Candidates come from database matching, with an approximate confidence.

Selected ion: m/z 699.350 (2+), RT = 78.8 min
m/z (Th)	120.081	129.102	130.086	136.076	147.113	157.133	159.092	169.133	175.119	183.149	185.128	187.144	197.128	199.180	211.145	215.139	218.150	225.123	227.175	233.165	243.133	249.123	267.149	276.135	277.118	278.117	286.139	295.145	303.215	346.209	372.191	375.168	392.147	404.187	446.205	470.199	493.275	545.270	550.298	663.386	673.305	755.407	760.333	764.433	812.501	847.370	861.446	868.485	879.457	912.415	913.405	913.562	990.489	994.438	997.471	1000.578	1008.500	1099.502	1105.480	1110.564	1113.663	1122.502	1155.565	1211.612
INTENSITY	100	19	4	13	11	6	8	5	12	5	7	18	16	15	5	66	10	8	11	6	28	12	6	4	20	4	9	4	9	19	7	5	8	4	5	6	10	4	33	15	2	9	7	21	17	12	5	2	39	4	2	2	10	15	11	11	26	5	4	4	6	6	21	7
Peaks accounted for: 120.081 -> imm(F) | 215.139 -> a2 | 879.457 -> y9 | 550.298 -> y6 | 243.133 -> b2 | 1008.500 -> y10 | 764.433 -> y8 | 1155.565 -> y11 | 277.118 -> FE internal | 129.102 -> y1-18 | 346.209 -> y4 | 663.386 -> y7 | 249.123 -> FE-28 internal | 147.113 -> y1 | 493.275 -> y5 | 990.489 -> y10-18 | 218.150 -> y2 | 392.147 -> FED internal | 225.123 -> b2-18 | 372.191 -> b3-18 | 861.446 -> y9-18 | 276.135 -> FGA internal | 130.086 -> y1-17
Proposed sequence: ELFEDTLGFGAAK (99%)
Chemical formula: C64H96N14O21; Calculated mass: 1396.6874 Da; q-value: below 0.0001; Source protein: S-methyl-5-thioribose kinase (LOC101249769, A0A3Q7ESA9); Location: 348-360

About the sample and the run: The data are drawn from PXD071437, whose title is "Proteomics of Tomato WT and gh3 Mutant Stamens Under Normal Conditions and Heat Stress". This one is from Solanum lycopersicum. Sample conditions: strain: Micro-Tom; material: stamens from 10 mm floral buds. For digestion, trypsin was used. Data acquired on Q Exactive.